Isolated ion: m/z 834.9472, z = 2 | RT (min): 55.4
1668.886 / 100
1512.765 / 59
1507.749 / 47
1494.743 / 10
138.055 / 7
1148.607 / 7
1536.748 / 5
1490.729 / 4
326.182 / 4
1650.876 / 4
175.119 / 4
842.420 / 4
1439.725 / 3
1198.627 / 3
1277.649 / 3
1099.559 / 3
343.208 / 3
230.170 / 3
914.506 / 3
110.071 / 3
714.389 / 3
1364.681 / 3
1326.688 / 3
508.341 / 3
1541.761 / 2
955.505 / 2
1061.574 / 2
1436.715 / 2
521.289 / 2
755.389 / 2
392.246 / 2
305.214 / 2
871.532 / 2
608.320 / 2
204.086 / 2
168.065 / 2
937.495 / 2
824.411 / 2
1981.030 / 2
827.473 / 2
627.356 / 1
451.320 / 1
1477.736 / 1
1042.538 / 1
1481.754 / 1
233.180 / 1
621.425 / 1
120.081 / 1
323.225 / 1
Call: [TMTpro]-SESFSISGVQPAR
Estimated confidence: high, 99%
Precursor error: -0.3 ppm
Bonds covered: 11 of 12
Source protein: non-specific serine/threonine protein kinase (Tnik, A0A0G2K490)
Protein's organism: Rattus norvegicus
Residues the ladder does not order: P11-A12
Fragment ions: y1 = 175.119, y3 = 343.208, y6 = 627.356, y7 = 714.389, y8 = 827.473, y9 = 914.506, y10 = 1061.574, y11 = 1148.607, y12 = 1277.649, b1 = 392.246, b2 = 521.289, b3 = 608.320, b4 = 755.389, b5 = 842.420, b6 = 955.505, b7 = 1042.538, b8 = 1099.559, b9 = 1198.627, b10 = 1326.688, y3-NH3 = 326.182, b5-H2O = 824.411, b6-H2O = 937.495, b12-NH3 = 1477.736, parent = 1668.886, imm. F = 120.081, whole tag = 305.214

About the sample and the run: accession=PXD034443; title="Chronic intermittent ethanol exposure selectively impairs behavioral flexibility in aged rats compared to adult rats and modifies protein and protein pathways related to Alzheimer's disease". Organism: Rattus norvegicus. Sample details: material: hippocampus; time: young adult (8 weeks old at start); tmt mix: ethanol gavage and water gavage rats; fraction: 24. The proteins were cleaved with trypsin. Mass spectrometer used: Q Exactive HF.